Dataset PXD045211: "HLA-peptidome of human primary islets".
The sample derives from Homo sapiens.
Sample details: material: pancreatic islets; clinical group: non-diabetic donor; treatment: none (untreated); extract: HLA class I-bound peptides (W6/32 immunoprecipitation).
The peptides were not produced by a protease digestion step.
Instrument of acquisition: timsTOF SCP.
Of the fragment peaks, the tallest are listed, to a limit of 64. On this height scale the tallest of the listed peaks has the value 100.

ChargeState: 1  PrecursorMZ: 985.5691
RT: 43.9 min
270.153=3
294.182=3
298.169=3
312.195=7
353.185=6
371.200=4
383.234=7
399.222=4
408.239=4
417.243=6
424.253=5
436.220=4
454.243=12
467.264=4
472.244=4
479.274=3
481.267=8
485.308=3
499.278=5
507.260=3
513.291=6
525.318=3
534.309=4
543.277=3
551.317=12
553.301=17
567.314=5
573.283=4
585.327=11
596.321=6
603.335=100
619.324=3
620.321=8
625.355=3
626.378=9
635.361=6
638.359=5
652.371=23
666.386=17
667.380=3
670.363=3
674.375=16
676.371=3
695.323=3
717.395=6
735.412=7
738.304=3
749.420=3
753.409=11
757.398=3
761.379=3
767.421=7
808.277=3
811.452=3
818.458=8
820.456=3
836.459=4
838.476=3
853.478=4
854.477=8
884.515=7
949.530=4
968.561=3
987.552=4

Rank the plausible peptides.
TPLAPATTTL
Posterior probability: 0.99
Not ruled out: n/a

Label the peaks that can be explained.
603.335 y6; 652.371 b7; 674.375 y7; 551.317 b6; 753.409 b8; 585.327 y6-H2O; 854.477 b9; 735.412 b8-H2O; 884.515 y9; 383.234 b4; 312.195 b3; 417.243 y4-H2O; 472.244 internal PATTT; 371.200 internal PATT; 836.459 b9-H2O; 968.561 prec-NH3

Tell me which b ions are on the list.
b3, b4, b6, b7, b8 and b9.

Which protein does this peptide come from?
Homeodomain-interacting protein kinase 3 (HIPK3, Q9H422), residues 691 to 700.